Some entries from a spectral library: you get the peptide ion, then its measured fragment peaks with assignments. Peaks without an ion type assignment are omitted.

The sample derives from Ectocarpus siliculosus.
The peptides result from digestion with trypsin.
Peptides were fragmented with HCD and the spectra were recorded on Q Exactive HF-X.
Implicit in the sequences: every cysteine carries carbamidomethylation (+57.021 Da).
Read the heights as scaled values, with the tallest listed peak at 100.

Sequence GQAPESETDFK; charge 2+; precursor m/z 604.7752
```text
> ion 84.081: 4 [K-NH3 immonium]
> ion 101.072: 2 [Q immonium]
> ion 102.055: 3 [E immonium]
> ion 120.081: 13 [F immonium]
> ion 129.102: 11 [y1-H2O]
> ion 130.086: 5 [y1-NH3]
> ion 141.102: 3 [internal-AP-CO]
> ion 147.113: 12 [y1]
> ion 158.092: 5 [a2]
> ion 169.061: 25 [b2-NH3]
> ion 169.097: 3 [internal-AP]
> ion 186.088: 100 [b2]
> ion 199.107: 5 [internal-PE-CO]
> ion 227.102: 10 [internal-PE]
> ion 240.098: 6 [b3-NH3]
> ion 257.125: 26 [b3]
> ion 294.181: 23 [y2]
> ion 337.152: 3 [b4-NH3]
> ion 409.210: 3 [y3]
> ion 467.713: 3 [y8-H2O++]
> ion 476.717: 43 [y8++]
> ion 510.260: 6 [y4]
> ion 512.239: 9 [y9++]
> ion 659.251: 13 [internal-PESETD]
> ion 726.332: 14 [y6]
> ion 855.375: 10 [y7]
> ion 934.419: 4 [y8-H2O]
> ion 952.427: 57 [y8]
> ion 1023.463: 21 [y9]
```
Match confidence: 0.99

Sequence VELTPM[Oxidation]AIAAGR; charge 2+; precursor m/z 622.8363
```text
> ion 86.097: 100 [L/I immonium]
> ion 102.055: 34 [E immonium]
> ion 175.119: 19 [y1]
> ion 201.124: 59 [a2]
> ion 229.119: 93 [b2]
> ion 342.202: 24 [b3]
> ion 369.717: 11 [y8-CH4SO++]
> ion 374.214: 11 [y4]
> ion 401.716: 71 [y8++]
> ion 443.248: 10 [b4]
> ion 452.244: 16 [y9++]
> ion 738.427: 56 [y8-CH4SO]
> ion 740.372: 11 [b7-H2O]
> ion 802.424: 59 [y8]
> ion 839.475: 10 [y9-CH4SO]
> ion 903.471: 14 [y9]
```
Match confidence: 0.99

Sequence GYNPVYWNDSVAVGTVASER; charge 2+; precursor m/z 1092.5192
```text
> ion 169.134: 25 [internal-PV-CO]
> ion 175.119: 21 [y1]
> ion 193.098: 16 [a2]
> ion 197.129: 20 [internal-PV]
> ion 212.103: 8 [internal-NP]
> ion 221.092: 13 [b2]
> ion 278.114: 6 [internal-YN]
> ion 311.171: 18 [internal-NPV]
> ion 335.135: 28 [b3]
> ion 360.193: 25 [internal-PVY]
> ion 391.194: 11 [y3]
> ion 432.188: 19 [b4]
> ion 462.231: 23 [y4]
> ion 474.233: 8 [internal-YNPV]
> ion 503.264: 10 [a5]
> ion 514.230: 22 [b5-NH3]
> ion 531.254: 13 [b5]
> ion 546.268: 6 [internal-PVYW]
> ion 561.305: 10 [y5]
> ion 677.291: 15 [b6-NH3]
> ion 694.323: 13 [b6]
> ion 719.368: 72 [y7]
> ion 775.339: 9 [internal-PVYWND]
> ion 818.440: 27 [y8]
> ion 863.373: 8 [b7-NH3]
> ion 889.475: 58 [y9]
> ion 925.459: 21 [y17++]
> ion 988.547: 14 [y10]
> ion 1075.577: 43 [y11]
> ion 1084.017: 9 [p-NH3++]
> ion 1190.605: 32 [y12]
> ion 1287.619: 7 [y13-NH3]
> ion 1304.646: 71 [y13]
> ion 1473.690: 7 [y14-NH3]
> ion 1490.726: 100 [y14]
> ion 1653.789: 75 [y15]
```
Match confidence: 0.99

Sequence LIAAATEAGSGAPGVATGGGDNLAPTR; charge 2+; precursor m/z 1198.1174
```text
> ion 175.119: 4 [y1]
> ion 199.181: 3 [a2]
> ion 227.176: 4 [b2]
> ion 256.167: 2 [internal-IAA]
> ion 298.213: 6 [b3]
> ion 327.203: 6 [internal-IAAA]
> ion 369.248: 5 [b4]
> ion 373.219: 24 [y3]
> ion 440.287: 4 [b5]
> ion 444.262: 8 [y4]
> ion 523.329: 3 [b6-H2O]
> ion 541.340: 3 [b6]
> ion 652.367: 7 [b7-H2O]
> ion 670.380: 6 [b7]
> ion 671.385: 11 [y6]
> ion 691.855: 3 [y15++]
> ion 723.404: 4 [b8-H2O]
> ion 741.419: 4 [b8]
> ion 780.428: 2 [b9-H2O]
> ion 798.448: 3 [b9]
> ion 867.455: 3 [b10-H2O]
> ion 900.448: 6 [y9]
> ion 924.483: 6 [b11-H2O]
> ion 939.457: 2 [y10-H2O]
> ion 942.486: 4 [b11]
> ion 957.478: 10 [y10]
> ion 995.516: 7 [b12-H2O]
> ion 1013.533: 6 [b12]
> ion 1058.523: 11 [y11]
> ion 1129.560: 21 [y12]
> ion 1228.633: 2 [y13]
> ion 1285.648: 4 [y14]
> ion 1364.692: 2 [y15-H2O]
> ion 1365.663: 3 [y15-NH3]
> ion 1382.704: 100 [y15]
> ion 1453.739: 10 [y16]
> ion 1510.766: 17 [y17]
> ion 1597.789: 10 [y18]
> ion 1654.814: 28 [y19]
> ion 1725.853: 18 [y20]
> ion 1854.907: 8 [y21]
> ion 1955.953: 7 [y22]
> ion 2026.996: 3 [y23]
```
Match confidence: 0.99